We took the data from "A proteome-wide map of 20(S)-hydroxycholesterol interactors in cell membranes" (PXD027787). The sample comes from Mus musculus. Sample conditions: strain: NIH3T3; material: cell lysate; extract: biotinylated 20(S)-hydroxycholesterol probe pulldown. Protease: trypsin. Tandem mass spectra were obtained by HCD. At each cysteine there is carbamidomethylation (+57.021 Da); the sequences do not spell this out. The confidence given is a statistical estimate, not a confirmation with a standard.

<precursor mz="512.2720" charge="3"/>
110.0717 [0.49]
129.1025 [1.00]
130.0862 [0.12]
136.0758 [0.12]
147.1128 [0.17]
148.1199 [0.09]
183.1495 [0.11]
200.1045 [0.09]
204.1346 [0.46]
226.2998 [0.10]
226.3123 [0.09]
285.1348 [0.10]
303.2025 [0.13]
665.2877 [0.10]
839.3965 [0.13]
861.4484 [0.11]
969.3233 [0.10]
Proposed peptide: KVYFHTDAAQAVGK
Conf.: tentative
What each peak is: 147.11 y1 +K | 204.13 y2 +G | 303.20 y3 +V | 129.10 y1-H2O | 130.09 y1-NH3 | 200.10 int(AQ) | 285.13 int(FH) | 110.07 imm(H) | 136.08 imm(Y)